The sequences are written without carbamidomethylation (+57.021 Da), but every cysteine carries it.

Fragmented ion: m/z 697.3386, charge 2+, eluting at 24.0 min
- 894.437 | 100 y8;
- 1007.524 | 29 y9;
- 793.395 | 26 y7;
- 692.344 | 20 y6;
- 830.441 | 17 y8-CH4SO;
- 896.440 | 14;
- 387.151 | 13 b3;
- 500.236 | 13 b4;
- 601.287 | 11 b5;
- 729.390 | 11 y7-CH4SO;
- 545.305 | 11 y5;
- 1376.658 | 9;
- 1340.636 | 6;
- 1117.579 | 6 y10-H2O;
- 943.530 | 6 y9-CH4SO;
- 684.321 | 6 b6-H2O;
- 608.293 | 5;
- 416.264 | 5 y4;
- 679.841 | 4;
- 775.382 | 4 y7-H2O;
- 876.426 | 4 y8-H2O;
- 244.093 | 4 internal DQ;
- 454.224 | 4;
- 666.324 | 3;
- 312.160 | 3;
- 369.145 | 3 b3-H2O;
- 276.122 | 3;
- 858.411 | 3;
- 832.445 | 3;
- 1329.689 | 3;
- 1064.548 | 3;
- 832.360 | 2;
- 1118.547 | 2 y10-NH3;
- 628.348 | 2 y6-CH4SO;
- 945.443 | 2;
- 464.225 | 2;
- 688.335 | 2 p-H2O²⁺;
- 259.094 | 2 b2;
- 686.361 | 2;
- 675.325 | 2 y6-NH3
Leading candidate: [+42.0106]-TDQITTM[+15.9949]EGAIR
Probability correct: 99%
Competing matches: none
Modified residues: acetylation on the N-terminus and oxidation on M7 | Calculated mass: 1392.6555 Da | Bond coverage: 7 of 11 | Protein's organism: Phytophthora nicotianae

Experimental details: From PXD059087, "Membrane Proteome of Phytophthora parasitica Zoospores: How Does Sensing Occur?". organism=Phytophthora nicotianae. Recorded for this sample: material: zoospore flagella membrane fraction; time: zoospore stage; medium: V8 liquid medium, then 2% water agar for 7 days, zoospores released in water; extract: membrane-enriched (Mem-PER), SDS-PAGE gel band in-gel tryptic digest. Digested with trypsin. The instrument in this experiment was timsTOF Pro.